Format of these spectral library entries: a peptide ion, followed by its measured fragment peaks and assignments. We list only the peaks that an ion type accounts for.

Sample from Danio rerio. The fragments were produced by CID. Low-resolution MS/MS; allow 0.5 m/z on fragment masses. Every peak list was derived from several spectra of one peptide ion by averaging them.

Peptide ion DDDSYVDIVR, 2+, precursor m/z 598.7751
* 274.20:32 = y2
* 387.40:43 = y3
* 415.20:21 = b4-H2O
* 433.20:34 = b4
* 502.40:100 = y4
* 589.80:82 = parent-H2O^2
* 601.40:49 = y5
* 602.40:24 = y5+i
* 695.40:45 = b6
* 764.60:49 = y6
* 765.60:32 = y6+i
* 810.40:23 = b7
* 851.60:46 = y7
* 852.60:31 = y7+i
* 923.40:25 = b8
* 966.60:34 = y8
* 967.40:25 = y8+i
* 1022.60:43 = b9
* 1081.60:22 = y9
Probability: 99%

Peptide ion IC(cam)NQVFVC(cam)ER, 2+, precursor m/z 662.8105
* 274.00:15 = b2
* 304.00:7 = y2
* 388.20:8 = b3
* 464.20:58 = y3
* 465.20:12 = y3+i
* 516.20:14 = b4
* 563.20:40 = y4
* 564.20:12 = y4+i
* 587.20:7 = a5
* 598.20:20 = b5-NH3
* 606.20:14 = y9^2
* 615.20:25 = b5
* 616.20:11 = b5+i
* 710.40:100 = y5
* 711.40:39 = y5+i
* 745.40:10 = b6-NH3
* 762.40:12 = b6
* 809.40:31 = y6
* 810.40:13 = y6+i
* 844.40:18 = b7-NH3
* 845.40:9 = b7-NH3+i
* 861.40:15 = b7
* 862.40:10 = b7+i
* 937.40:10 = y7
* 938.40:7 = y7+i
* 1004.40:8 = b8-NH3
* 1051.60:44 = y8
* 1052.60:25 = y8+i
Probability: 99%

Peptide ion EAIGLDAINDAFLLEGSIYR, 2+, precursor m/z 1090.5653
* 451.20:31 = y3
* 595.40:88 = y5
* 724.40:100 = y6
* 950.40:55 = y8
* 1012.60:28 = b10
* 1026.00:27 = y19^2
* 1065.60:26 = b11-H2O
* 1082.00:57 = parent-H2O^2
* 1230.60:40 = b12
* 1326.60:20 = b13-NH3
* 1343.60:23 = b13
* 1569.00:20 = b15-NH3
* 1581.60:38 = y14
* 1585.60:39 = b15
* 1697.00:17 = y15
Probability: 99%

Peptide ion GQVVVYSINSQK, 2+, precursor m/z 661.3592
* 285.20:29 = b3
* 362.20:15 = y3
* 367.20:10 = b4-NH3
* 384.20:16 = b4
* 466.20:10 = b5-NH3
* 476.20:25 = y4
* 483.40:30 = b5
* 589.40:24 = y5
* 646.40:37 = b6
* 652.40:78 = parent-H2O^2
* 676.60:66 = y6
* 677.40:19 = y6+i
* 828.60:17 = b8-H2O
* 839.60:100 = y7
* 840.60:36 = y7+i
* 938.60:48 = y8
* 939.60:29 = y8+i
* 960.60:8 = b9
* 1037.60:48 = y9
* 1136.80:14 = y10
Probability: 99%